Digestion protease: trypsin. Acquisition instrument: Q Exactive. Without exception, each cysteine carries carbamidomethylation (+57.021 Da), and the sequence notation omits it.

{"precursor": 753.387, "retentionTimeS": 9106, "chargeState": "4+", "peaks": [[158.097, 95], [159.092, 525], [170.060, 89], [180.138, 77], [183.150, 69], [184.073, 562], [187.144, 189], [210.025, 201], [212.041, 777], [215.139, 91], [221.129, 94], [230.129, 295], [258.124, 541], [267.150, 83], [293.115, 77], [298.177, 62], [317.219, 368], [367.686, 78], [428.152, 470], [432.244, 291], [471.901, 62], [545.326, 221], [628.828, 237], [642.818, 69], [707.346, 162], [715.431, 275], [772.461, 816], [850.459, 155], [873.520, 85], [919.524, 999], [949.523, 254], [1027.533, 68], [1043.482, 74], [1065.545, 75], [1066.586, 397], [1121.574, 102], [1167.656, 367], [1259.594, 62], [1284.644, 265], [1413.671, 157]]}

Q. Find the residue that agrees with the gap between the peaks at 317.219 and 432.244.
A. Observed difference: 115.025. Matching residue: aspartate (D). Residue mass: 115.027.

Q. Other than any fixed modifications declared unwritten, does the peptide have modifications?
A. None to report.

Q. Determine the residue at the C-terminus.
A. Residue: lysine (K).

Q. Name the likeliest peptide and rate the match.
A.
1. WAITAAHVVDGYEESTLTFFGGLIDGIK, probability 0.99

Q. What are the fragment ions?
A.
y3 +GIK: 317.219
y4 +D: 432.244
y5 +I: 545.326
y7 +GL: 715.431
y8 +G: 772.461
y9 +F: 919.524
y10 +F: 1066.586
y11 +T: 1167.656
b2 +WA: 258.124
b8: 850.459
b9 +V: 949.523
b11 +DG: 1121.574
b12 +Y: 1284.644
b12^2+: 642.818
b13 +E: 1413.671
b13^2+: 707.346
a2: 230.129
int IT-CO: 187.144
int IT: 215.139
int YE: 293.115
Imm-W: 159.092

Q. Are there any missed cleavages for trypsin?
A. No, none.